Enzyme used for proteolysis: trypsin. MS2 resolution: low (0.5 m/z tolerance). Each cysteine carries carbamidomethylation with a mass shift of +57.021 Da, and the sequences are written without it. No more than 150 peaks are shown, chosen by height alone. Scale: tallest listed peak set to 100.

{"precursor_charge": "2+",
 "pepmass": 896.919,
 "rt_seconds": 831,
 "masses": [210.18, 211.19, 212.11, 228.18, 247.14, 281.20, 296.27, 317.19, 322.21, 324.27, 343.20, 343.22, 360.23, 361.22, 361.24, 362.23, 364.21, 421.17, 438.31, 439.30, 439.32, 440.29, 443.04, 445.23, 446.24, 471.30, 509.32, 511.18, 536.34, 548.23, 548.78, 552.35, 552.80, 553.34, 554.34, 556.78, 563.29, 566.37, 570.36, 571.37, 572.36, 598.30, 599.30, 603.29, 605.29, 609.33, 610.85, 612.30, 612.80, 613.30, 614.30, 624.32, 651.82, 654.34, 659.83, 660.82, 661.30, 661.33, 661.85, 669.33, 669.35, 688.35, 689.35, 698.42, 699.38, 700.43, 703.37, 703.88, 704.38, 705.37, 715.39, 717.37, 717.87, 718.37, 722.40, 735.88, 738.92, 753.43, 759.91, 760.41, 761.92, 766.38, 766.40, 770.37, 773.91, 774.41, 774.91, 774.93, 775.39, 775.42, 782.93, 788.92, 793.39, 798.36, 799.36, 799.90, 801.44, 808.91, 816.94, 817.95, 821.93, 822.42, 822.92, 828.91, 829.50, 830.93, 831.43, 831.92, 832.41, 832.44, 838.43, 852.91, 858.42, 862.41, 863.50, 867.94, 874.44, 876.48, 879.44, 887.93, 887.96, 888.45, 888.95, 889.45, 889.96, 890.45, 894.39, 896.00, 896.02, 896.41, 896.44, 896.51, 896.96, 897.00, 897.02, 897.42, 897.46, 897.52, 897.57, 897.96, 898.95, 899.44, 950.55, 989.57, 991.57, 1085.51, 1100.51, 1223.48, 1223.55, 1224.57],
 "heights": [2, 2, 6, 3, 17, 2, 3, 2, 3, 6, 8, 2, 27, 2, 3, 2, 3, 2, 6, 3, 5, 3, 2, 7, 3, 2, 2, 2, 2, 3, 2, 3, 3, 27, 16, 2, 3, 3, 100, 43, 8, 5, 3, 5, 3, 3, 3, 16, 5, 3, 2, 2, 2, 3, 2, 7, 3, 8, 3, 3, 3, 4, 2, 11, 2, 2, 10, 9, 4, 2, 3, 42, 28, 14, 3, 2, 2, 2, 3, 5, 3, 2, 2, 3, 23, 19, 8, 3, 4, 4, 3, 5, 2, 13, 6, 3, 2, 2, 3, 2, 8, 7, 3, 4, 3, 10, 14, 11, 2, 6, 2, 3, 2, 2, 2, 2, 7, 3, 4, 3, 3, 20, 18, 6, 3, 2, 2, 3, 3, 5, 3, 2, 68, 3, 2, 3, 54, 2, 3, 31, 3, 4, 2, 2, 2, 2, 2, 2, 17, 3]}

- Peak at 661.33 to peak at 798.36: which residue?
  Measured gap 137.03 versus residue mass 137.06: a match to histidine (H).

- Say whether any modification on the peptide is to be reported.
  No reportable modification.

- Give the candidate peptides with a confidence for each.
  TDIDSEHPEAQPLLNN 99%

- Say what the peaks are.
  y5 at 570.36, y5+i at 571.37, b13^2 at 717.37, y5-NH3 at 553.34, y3 at 360.23, b14^2 at 773.91, b11 at 1223.55, y2 at 247.14, b11^2 at 612.30, b7 at 798.36, y6 at 698.42, b15^2 at 830.93, b6 at 661.33, y3-NH3 at 343.20, b4 at 445.23, b7+i at 799.36, b11+i at 1224.57, a7 at 770.37, b4+i at 446.24, y5-H2O at 552.35, y3+i at 361.22, y6+i at 699.38

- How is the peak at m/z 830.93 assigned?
  The signal at m/z 830.93 is annotated b15^2: the first 15 residues (TDIDSEHPEAQPLLN), charge 2+.

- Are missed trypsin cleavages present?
  No missed cleavages.

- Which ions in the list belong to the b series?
  b4, b6, b7, b11, b13, b14 and b15.

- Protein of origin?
  Uncharacterized vacuolar membrane protein YNL115C (YNL115C, P53925), residues 18 to 33.